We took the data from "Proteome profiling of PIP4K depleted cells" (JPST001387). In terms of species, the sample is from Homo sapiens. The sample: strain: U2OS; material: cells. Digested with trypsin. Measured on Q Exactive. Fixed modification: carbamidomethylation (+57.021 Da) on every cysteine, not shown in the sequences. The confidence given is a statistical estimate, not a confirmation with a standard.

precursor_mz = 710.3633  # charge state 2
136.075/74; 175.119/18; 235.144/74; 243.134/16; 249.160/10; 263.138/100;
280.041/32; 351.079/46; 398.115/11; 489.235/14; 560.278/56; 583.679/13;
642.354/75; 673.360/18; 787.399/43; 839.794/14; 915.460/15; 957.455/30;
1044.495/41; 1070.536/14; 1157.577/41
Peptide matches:
#1 VYLEQNLAAQDR, high
Formula: C61H98N18O21
Monoisotopic mass: 1418.7154 Da
Precursor mass error: -2.4 ppm
Intensity explained: 68%
Cleavages seen: 8 of 11
Matched peaks: y1 (175.119), y4 (489.235), y5 (560.278), y6 (673.360), y7 (787.399), y8 (915.460), y9 (1044.495), y10 (1157.577), b2 (263.138), a2 (235.144), int(LE) (243.134), Imm-Y (136.075)